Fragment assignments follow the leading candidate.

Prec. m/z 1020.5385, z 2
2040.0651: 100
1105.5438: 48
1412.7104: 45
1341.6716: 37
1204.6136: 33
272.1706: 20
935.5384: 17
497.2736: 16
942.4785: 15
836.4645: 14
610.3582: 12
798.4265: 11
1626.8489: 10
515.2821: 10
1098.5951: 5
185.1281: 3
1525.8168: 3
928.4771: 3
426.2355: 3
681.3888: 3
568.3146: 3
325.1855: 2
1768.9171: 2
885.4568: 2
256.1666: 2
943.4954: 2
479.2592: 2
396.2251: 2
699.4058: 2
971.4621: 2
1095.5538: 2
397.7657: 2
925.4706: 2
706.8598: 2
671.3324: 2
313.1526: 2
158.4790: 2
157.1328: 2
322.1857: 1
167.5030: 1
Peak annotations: y2 +PR 272.17 | y7 798.43 | y8 +S 885.46 | y9 +G 942.48 | y10 +Y 1105.54 | y11 +V 1204.61 | y12 +H 1341.67 | y12^2+ 671.33 | y13 +A 1412.71 | y13^2+ 706.86 | y15 +TI 1626.85 | y18^2+ +ASA 928.48 | b2 +AI 185.13 | b3 +A 256.17 | b6 +SAT 515.28 | b8 +IA 699.41 | b9 +H 836.46 | b10 +V 935.54 | b11 +Y 1098.60 | b18 1768.92 | b4-H2O 325.19 | b5-H2O 396.23 | b6-H2O 497.27 | b7-H2O 610.36 | b8-H2O 681.39 | a2 157.13 | parent 2040.07 | int IAH 322.19
Possible identities:
1. AIASATIAHVYGSPGSWVPR | 99%
PTMs: none
Molecular formula: C93H142N26O26
Backbone bonds with an ion: 12 of 19

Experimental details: Source species: Nitrososphaera viennensis EN76. Experimental condition: strain: EN76; material: cells; treatment: copper limitation (TETA chelator); time: 13 days; extract: TRIzol protein extract. The digest was prepared with trypsin. For these measurements the instrument was Q Exactive Plus. Where isotope peaks gave a fragment's charge, it was converted to its singly charged m/z.